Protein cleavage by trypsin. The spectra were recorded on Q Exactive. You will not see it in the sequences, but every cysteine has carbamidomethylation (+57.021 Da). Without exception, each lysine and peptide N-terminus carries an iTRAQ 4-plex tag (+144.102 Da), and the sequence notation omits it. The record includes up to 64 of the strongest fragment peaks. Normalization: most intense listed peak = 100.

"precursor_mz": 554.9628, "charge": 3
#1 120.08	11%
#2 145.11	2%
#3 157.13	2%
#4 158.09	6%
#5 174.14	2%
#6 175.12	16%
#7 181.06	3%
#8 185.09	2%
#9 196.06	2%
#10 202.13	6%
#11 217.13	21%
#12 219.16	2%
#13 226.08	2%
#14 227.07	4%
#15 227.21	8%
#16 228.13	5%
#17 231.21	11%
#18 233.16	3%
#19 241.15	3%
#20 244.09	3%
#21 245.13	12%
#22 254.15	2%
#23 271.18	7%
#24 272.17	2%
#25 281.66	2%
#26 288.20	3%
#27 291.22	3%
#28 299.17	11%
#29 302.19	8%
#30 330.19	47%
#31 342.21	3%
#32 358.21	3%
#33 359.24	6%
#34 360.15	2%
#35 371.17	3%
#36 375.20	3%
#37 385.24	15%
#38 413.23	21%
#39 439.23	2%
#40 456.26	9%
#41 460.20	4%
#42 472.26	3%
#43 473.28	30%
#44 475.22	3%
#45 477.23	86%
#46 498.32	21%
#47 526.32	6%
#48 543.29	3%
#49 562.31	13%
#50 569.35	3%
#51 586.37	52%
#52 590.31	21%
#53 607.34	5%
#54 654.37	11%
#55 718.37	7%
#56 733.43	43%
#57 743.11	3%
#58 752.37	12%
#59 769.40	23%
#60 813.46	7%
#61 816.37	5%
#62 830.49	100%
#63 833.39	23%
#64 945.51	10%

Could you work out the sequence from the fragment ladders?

The neutral mass is 1661.867 Da for the 3+ precursor at m/z 554.9628.

The y series goes from the C-terminus, and its starting value is water plus a proton (19.018):
y1 175.12: +156.10 = R
y2 288.20: +113.08 = L/I
y3 359.24: +71.04 = A
y4 473.28: +114.04 = N
y5 586.37: +113.09 = L/I
y6 733.43: +147.06 = F
y7 830.49: +97.06 = P
y8 945.51: +115.02 = D
Taking the last y ion from MH+ leaves 717.36 = an unread stretch

Take a proton (1.007) as the start and read the b series from the N-terminus:
b1 202.13: +201.12 = G with the terminal +144.10
b2 330.19: +128.06 = Q
b3 477.23: +147.04 = M(+15.99)
b4 590.31: +113.08 = L/I
b5 718.37: +128.06 = Q
b6 833.39: +115.02 = D

Record: peptide GQM(+15.99)LQDPFLNALR, matched; mass 1661.868 Da, calculated. Caveat: nothing in these steps tells L from I.

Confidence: 0.99
Fragment ions: y1 at 175.12; y2 at 288.20; y3 at 359.24; y4 at 473.28; y5 at 586.37; y6 at 733.43; y7 at 830.49; y8 at 945.51; b1 at 202.13; b2 at 330.19; b3 at 477.23; b4 at 590.31; b5 at 718.37; b6 at 833.39; y1-NH3 at 158.09; y2-NH3 at 271.18; y3-NH3 at 342.21; y4-NH3 at 456.26; y5-NH3 at 569.35; y7-NH3 at 813.46; b3-CH4SO at 413.23; b3-NH3 at 460.20; b5-CH4SO at 654.37; b6-CH4SO at 769.40; b6-NH3 at 816.37; a1 at 174.14; a2 at 302.19; a4 at 562.31; int(PF-CO) at 217.13; int(LN) at 228.13; int(QD) at 244.09; int(PF) at 245.13; int(LNA) at 299.17; int(PFL) at 358.21; int(DPF) at 360.15; int(FLN) at 375.20; int(PFLN) at 472.26; int(PFLNA) at 543.29; F immonium at 120.08; intact tag at 145.11